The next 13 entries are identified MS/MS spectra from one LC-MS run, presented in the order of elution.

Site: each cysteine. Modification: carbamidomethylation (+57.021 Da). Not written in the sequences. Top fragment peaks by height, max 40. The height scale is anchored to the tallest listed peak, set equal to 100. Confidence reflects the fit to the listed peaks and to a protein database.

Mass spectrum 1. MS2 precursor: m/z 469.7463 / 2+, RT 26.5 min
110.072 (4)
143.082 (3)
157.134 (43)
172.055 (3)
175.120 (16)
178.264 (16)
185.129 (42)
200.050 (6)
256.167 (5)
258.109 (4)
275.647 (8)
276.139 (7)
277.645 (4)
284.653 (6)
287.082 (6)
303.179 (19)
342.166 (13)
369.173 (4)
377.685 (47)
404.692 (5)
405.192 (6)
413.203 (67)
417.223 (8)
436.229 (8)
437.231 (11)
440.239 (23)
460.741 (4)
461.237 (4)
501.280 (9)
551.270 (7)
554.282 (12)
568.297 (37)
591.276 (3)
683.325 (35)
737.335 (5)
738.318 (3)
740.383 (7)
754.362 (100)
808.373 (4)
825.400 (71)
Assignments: 175.120 y1, 303.179 y2, 440.239 y3, 568.297 y4, 284.653 y4 2+, 683.325 y5, 342.166 y5 2+, 754.362 y6, 377.685 y6 2+, 825.400 y7, 413.203 y7 2+, 185.129 b2, 256.167 b3, 551.270 y4-NH3, 276.139 y4-NH3 2+, 737.335 y6-NH3, 369.173 y6-NH3 2+, 808.373 y7-NH3, 404.692 y7-NH3 2+, 157.134 a2, 460.741 precursor-H2O 2+, 461.237 precursor-NH3 2+, 143.082 internal-AA, 258.109 internal-AAD, 110.072 Imm-H
Best candidate: IAADQHQR
Estimated probability: 99%
Alternatives: nothing close
Formula: C38H63N15O13
Calculated monoisotopic mass: 937.4730 Da
Precursor mass error: +5.4 ppm
Matched intensity: 84%
Measured neutral mass: 937.478 Da

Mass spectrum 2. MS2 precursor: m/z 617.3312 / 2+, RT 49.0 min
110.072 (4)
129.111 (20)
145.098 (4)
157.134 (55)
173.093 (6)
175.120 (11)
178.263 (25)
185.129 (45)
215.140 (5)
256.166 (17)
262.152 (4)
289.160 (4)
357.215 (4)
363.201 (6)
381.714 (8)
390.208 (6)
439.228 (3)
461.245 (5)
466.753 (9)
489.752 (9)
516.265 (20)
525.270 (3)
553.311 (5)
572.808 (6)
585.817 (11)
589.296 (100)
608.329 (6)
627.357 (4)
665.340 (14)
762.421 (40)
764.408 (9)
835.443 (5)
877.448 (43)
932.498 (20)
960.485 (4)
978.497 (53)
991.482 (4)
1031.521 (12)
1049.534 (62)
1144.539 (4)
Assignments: 175.120 y1, 665.340 y5, 764.408 y6, 835.443 y7, 932.498 y8, 466.753 y8 2+, 877.448 b9-H2O
Best candidate: VSNPAVAQQYR as its M+1 isotope
Estimated probability: 90%
Alternatives: nothing close
Formula: C53H85N17O17
Calculated monoisotopic mass: 1231.6309 Da
Matched intensity: 17%
Measured neutral mass: 1232.648 Da (M+1 peak)

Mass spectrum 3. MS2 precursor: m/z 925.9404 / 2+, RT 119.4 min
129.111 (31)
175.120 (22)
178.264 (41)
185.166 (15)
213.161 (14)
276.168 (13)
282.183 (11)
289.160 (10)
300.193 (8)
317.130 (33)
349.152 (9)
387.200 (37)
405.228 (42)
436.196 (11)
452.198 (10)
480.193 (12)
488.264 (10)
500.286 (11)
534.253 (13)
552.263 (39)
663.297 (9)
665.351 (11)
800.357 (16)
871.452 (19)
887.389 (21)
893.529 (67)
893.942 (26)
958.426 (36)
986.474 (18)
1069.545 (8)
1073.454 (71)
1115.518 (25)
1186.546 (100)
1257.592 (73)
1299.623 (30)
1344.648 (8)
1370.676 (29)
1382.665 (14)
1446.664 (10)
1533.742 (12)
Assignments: 175.120 y1, 387.200 y3, 500.286 y4, 871.452 y7, 986.474 y8, 1115.518 y9, 1186.546 y10, 1257.592 y11, 1370.676 y12, 1533.742 y13, 317.130 b3, 480.193 b4, 452.198 a4, 349.152 internal-GQY
Best candidate: MGQYLAAEDFSHLPDR as its M+1 isotope
Estimated probability: 90%
Alternatives: nothing close
Formula: C81H120N22O26S
Calculated monoisotopic mass: 1848.8465 Da
Matched intensity: 41%
Measured neutral mass: 1849.866 Da (M+1 peak)

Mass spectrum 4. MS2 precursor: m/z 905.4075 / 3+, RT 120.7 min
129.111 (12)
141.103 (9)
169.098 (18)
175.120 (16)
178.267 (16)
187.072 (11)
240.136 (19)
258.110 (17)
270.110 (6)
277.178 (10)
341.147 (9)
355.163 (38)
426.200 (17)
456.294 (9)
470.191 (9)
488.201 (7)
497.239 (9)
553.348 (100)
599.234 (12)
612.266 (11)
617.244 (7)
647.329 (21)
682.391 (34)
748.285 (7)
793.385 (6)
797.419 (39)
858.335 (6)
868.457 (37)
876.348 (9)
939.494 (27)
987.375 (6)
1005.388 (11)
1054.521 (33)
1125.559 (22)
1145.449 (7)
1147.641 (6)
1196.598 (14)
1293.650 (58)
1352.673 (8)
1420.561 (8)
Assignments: 175.120 y1, 456.294 y4, 553.348 y5, 277.178 y5 2+, 682.391 y6, 797.419 y7, 868.457 y8, 939.494 y9, 1054.521 y10, 1125.559 y11, 1196.598 y12, 1293.650 y13, 647.329 y13 2+, 488.201 b5, 617.244 b6, 748.285 b7, 876.348 b8, 1005.388 b9, 1420.561 b14, 270.110 b3-H2O, 341.147 b4-H2O, 470.191 b5-H2O, 599.234 b6-H2O, 858.335 b8-H2O, 987.375 b9-H2O, 1145.449 b11-H2O, 141.103 internal-AP-CO, 169.098 internal-AP, 187.072 internal-GE, 240.136 internal-APA, 258.110 internal-QE, 355.163 internal-GEAP, 426.200 internal-PAADA, 497.239 internal-PAADAA
Best candidate: ESAAEEMQESAGEAPAADAADEPPALR as its M+1 isotope
Estimated probability: 99%
Alternatives: nothing close
Formula: C110H173N31O47S
Calculated monoisotopic mass: 2712.1821 Da
Matched intensity: 92%
Measured neutral mass: 2713.201 Da (M+1 peak)

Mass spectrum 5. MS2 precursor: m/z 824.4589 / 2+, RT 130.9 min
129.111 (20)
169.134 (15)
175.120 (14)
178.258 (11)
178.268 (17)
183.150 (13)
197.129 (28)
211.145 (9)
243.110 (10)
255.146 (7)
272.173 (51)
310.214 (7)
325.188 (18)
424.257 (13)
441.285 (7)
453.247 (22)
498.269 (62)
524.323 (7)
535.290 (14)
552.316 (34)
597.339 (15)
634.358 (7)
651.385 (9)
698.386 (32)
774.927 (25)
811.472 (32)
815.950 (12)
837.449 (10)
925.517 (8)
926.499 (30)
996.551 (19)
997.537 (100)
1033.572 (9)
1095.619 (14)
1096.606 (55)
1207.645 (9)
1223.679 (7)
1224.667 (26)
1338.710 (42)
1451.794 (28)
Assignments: 175.120 y1, 272.173 y2, 498.269 y4, 597.339 y5, 698.386 y6, 811.472 y7, 926.499 y8, 997.537 y9, 1096.606 y10, 1224.667 y11, 1338.710 y12, 1451.794 y13, 774.927 y14 2+, 197.129 b2, 310.214 b3, 424.257 b4, 552.316 b5, 651.385 b6, 837.449 b8, 255.146 y2-NH3, 1207.645 y11-NH3, 535.290 b5-NH3, 634.358 b6-NH3, 1033.572 b10-H2O, 169.134 a2, 524.323 a5, 815.950 precursor-NH3 2+, 183.150 internal-PL-CO, 211.145 internal-PL, 243.110 internal-NQ, 325.188 internal-PLN, 453.247 internal-PLNQ
Best candidate: VPLNQVAN[+0.9840]ITVPEPR
Estimated probability: 98%
Alternatives: nothing close
Formula: C73H122N20O23
Calculated monoisotopic mass: 1646.8992 Da
Precursor mass error: +2.5 ppm
Matched intensity: 88%
Measured neutral mass: 1646.903 Da

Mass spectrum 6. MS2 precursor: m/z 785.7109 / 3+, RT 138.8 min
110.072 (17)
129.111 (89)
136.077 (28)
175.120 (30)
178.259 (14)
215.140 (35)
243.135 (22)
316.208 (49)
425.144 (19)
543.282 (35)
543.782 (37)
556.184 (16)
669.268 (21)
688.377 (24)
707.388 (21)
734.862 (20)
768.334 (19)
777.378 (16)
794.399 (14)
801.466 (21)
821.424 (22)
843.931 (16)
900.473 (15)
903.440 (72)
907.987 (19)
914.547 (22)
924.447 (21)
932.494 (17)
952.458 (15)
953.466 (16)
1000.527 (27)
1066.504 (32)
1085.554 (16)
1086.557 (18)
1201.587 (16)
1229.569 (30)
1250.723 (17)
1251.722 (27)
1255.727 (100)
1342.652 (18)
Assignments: 175.120 y1, 707.388 y6, 1085.554 y10, 543.282 y10 2+, 425.144 b4, 556.184 b5, 669.268 b6, 768.334 b7, 952.458 b9, 110.072 Imm-H, 543.782 y10 2+ isotope, 953.466 b9 isotope, 1086.557 y10 isotope
Best candidate: DGDHMLVLAMADGPSHFQVASR as its M+1 isotope
Estimated probability: 90%
Alternatives: nothing close
Formula: C100H156N30O32S2
Calculated monoisotopic mass: 2353.0943 Da
Matched intensity: 26%
Measured neutral mass: 2354.111 Da (M+1 peak)

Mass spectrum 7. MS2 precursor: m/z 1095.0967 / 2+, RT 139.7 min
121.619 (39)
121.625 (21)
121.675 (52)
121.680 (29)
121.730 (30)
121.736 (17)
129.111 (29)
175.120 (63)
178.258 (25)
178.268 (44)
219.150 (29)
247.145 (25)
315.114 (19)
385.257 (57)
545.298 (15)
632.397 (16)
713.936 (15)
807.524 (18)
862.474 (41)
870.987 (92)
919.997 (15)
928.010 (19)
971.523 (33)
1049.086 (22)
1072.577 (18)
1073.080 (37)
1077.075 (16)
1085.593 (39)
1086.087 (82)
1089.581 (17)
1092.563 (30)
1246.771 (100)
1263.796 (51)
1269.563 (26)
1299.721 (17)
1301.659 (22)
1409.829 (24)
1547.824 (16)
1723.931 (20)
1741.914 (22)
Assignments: 175.120 y1, 385.257 y3, 1263.796 y12, 632.397 y12 2+, 713.936 y13 2+, 870.987 y16 2+, 928.010 y17 2+, 971.523 y18 2+, 247.145 b2, 807.524 y7-NH3, 1246.771 y12-NH3, 1409.829 y13-NH3, 1723.931 y16-NH3, 862.474 y16-NH3 2+, 219.150 a2, 1085.593 precursor-H2O 2+, 1086.087 precursor-NH3 2+, 315.114 internal-PGC
Best candidate: FVSNPGCYPTGAIGLIRPLR as its M+1 isotope
Estimated probability: 90%
Alternatives: nothing close
Formula: C99H158N28O26S
Calculated monoisotopic mass: 2187.1623 Da
Matched intensity: 57%
Measured neutral mass: 2188.179 Da (M+1 peak)

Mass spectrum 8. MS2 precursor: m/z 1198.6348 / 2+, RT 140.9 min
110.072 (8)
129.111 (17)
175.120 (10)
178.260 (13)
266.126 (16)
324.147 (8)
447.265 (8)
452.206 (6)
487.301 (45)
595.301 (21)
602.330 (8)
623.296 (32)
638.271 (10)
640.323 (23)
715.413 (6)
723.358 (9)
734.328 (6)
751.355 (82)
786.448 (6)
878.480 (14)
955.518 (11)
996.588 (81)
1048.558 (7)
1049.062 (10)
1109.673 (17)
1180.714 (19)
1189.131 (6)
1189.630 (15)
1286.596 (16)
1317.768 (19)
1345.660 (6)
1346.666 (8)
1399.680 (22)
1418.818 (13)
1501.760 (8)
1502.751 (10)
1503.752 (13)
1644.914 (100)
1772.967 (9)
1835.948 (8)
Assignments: 175.120 y1, 487.301 y5, 602.330 y6, 715.413 y7, 786.448 y8, 996.588 y10, 1109.673 y11, 1180.714 y12, 1317.768 y13, 1418.818 y14, 1644.914 y16, 1772.967 y17, 955.518 y18 2+, 1048.558 y19 2+, 623.296 b5, 751.355 b6, 1286.596 b11, 1399.680 b12, 878.480 y17-NH3 2+, 734.328 b6-NH3, 595.301 a5, 723.358 a6, 1189.131 precursor-H2O 2+, 1189.630 precursor-NH3 2+, 266.126 internal-HQ, 324.147 internal-WH, 452.206 internal-WHQ, 110.072 Imm-H, 1049.062 y19 2+ isotope
Best candidate: IGEWHQPETHAIPLAIDAALGR as its M+1 isotope
Estimated probability: 99%
Alternatives: nothing close
Formula: C108H167N31O31
Calculated monoisotopic mass: 2394.2444 Da
Matched intensity: 83%
Measured neutral mass: 2395.255 Da (M+1 peak)

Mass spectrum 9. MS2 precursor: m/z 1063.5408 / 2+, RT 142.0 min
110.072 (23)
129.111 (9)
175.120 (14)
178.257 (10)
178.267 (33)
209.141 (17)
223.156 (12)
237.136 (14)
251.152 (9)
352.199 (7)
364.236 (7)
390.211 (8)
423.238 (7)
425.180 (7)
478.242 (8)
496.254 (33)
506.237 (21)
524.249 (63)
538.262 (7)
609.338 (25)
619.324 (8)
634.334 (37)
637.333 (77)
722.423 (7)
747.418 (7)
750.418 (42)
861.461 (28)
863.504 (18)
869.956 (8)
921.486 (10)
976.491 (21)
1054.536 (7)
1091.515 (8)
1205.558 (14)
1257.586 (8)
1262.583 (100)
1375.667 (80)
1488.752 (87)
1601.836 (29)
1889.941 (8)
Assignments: 175.120 y1, 390.211 y4, 634.334 y6, 747.418 y7, 861.461 y8, 976.491 y9, 1091.515 y10, 1205.558 y11, 1262.583 y12, 1375.667 y13, 1488.752 y14, 1601.836 y15, 869.956 y16 2+, 524.249 b5, 637.333 b6, 750.418 b7, 863.504 b8, 506.237 b5-H2O, 619.324 b6-H2O, 496.254 a5, 609.338 a6, 722.423 a7, 1054.536 precursor-NH3 2+, 223.156 internal-HI-CO, 251.152 internal-HI, 352.199 internal-THI, 364.236 internal-HII, 423.238 internal-ATHI, 425.180 internal-DATH, 110.072 Imm-H
Best candidate: VDATHIIIGNDN[+0.9840]NLPFSAGR as its M+1 isotope
Estimated probability: 90%
Alternatives: nothing close
Formula: C92H145N27O31
Calculated monoisotopic mass: 2124.0600 Da
Matched intensity: 87%
Measured neutral mass: 2125.067 Da (M+1 peak)

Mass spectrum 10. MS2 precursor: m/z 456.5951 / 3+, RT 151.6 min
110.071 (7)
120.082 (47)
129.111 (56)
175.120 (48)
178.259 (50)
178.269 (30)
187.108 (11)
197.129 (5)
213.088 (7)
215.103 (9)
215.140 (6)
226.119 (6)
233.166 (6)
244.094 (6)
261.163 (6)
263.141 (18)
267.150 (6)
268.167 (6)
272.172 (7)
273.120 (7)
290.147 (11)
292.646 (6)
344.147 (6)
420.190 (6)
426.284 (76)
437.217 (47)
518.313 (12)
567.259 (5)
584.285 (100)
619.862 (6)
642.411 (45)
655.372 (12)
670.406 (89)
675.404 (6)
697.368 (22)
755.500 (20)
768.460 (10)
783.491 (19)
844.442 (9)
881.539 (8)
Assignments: 175.120 y1, 290.147 y2, 437.217 y3, 584.285 y4, 292.646 y4 2+, 697.368 y5, 844.442 y6, 426.284 b4, 670.406 b6, 783.491 b7, 273.120 y2-NH3, 420.190 y3-NH3, 567.259 y4-NH3, 642.411 a6, 755.500 a7, 233.166 internal-FI-CO, 261.163 internal-FI, 120.082 Imm-F
Best candidate: RLVGPFIFFDR as its M+1 isotope
Estimated probability: 99%
Alternatives: nothing close
Formula: C67H99N17O14
Calculated monoisotopic mass: 1365.7557 Da
Matched intensity: 66%
Measured neutral mass: 1366.763 Da (M+1 peak)

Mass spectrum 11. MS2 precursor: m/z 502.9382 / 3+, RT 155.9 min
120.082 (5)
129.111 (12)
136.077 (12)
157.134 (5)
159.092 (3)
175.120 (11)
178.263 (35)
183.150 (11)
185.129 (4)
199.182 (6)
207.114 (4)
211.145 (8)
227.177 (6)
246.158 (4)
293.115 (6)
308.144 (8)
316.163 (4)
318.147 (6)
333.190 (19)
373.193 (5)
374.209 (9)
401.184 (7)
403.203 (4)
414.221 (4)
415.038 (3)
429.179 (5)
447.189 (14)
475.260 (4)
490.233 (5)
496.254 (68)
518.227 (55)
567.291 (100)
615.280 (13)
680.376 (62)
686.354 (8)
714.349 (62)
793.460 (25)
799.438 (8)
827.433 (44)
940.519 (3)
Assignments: 175.120 y1, 246.158 y2, 333.190 y3, 496.254 y4, 567.291 y5, 680.376 y6, 793.460 y7, 318.147 b3, 447.189 b4, 518.227 b5, 615.280 b6, 714.349 b7, 827.433 b8, 940.519 b9, 316.163 y3-NH3, 429.179 b4-H2O, 490.233 a5, 686.354 a7, 799.438 a8, 157.134 internal-LA-CO, 185.129 internal-LA, 199.182 internal-LL-CO, 227.177 internal-LL, 293.115 internal-YE, 136.077 Imm-Y
Best candidate: PGYEAPVLLAYSAR
Estimated probability: 99%
Alternatives: nothing close
Formula: C70H107N17O20
Calculated monoisotopic mass: 1505.7878 Da
Precursor mass error: +3.3 ppm
Matched intensity: 82%
Measured neutral mass: 1505.793 Da

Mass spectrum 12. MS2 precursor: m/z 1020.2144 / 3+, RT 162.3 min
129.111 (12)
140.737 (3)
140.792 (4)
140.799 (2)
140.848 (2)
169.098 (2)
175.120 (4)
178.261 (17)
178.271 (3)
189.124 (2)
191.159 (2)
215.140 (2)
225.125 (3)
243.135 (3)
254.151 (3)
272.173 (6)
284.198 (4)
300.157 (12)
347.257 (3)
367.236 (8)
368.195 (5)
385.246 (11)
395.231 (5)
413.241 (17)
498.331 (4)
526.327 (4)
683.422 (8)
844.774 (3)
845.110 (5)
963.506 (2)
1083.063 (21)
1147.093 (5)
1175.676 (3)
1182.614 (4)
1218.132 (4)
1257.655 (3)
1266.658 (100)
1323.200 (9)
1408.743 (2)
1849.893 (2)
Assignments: 175.120 y1, 272.173 y2, 683.422 y6, 1257.655 y12, 963.506 y19 2+, 1083.063 y22 2+, 1147.093 y23 2+, 1182.614 y24 2+, 1218.132 y25 2+, 1266.658 y26 2+, 1323.200 y27 2+, 243.135 b2, 300.157 b3, 413.241 b4, 526.327 b5, 225.125 b2-H2O, 395.231 b4-H2O, 215.140 a2, 385.246 a4, 498.331 a5, 169.098 internal-PA, 284.198 internal-LGL, 368.195 internal-PAAQ
Best candidate: ELGLIPAAQPAAAERPSAGPSGFADLLGQPR as its M+1 isotope
Estimated probability: 90%
Alternatives: nothing close
Formula: C135H217N39O42
Calculated monoisotopic mass: 3056.6043 Da
Matched intensity: 75%
Measured neutral mass: 3057.621 Da (M+1 peak)

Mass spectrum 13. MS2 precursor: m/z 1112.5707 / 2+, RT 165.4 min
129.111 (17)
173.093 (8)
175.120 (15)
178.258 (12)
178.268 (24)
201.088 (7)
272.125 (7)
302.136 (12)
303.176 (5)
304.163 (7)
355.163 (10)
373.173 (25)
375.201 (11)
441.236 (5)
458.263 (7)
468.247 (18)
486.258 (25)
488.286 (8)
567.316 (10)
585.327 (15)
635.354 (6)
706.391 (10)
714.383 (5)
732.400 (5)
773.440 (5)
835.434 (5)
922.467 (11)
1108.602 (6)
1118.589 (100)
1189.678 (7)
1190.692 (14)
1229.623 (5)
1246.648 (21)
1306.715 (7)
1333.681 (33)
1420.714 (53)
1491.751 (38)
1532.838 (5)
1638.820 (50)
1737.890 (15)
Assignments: 175.120 y1, 304.163 y2, 375.201 y3, 488.286 y4, 635.354 y5, 706.391 y6, 835.434 y7, 922.467 y8, 1118.589 y10, 1246.648 y11, 1333.681 y12, 1420.714 y13, 1491.751 y14, 1638.820 y15, 1737.890 y16, 173.093 b2, 302.136 b3, 373.173 b4, 486.258 b5, 585.327 b6, 732.400 b7, 1229.623 y11-NH3, 355.163 b4-H2O, 468.247 b5-H2O, 567.316 b6-H2O, 714.383 b7-H2O, 458.263 a5, 201.088 internal-AE, 272.125 internal-AEA
Best candidate: TAEALVFASSQPVSEAFLAER as its M+1 isotope
Estimated probability: 99%
Alternatives: nothing close
Formula: C99H155N25O33
Calculated monoisotopic mass: 2222.1219 Da
Matched intensity: 84%
Measured neutral mass: 2223.127 Da (M+1 peak)

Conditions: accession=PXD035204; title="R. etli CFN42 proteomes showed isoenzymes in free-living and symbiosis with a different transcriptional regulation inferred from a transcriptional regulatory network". Sample species: Rhizobium etli CFN 42. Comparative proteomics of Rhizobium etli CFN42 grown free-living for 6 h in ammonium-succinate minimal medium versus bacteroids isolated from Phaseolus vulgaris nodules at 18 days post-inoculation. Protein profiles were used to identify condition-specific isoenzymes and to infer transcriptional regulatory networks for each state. Conditions of this sample: strain: CFN42; material: bacteroids from root nodules; setting: symbiosis with Phaseolus vulgaris; time: 18 days post-inoculation. The sample was digested using trypsin. How were the spectra acquired? On LTQ, using HCD.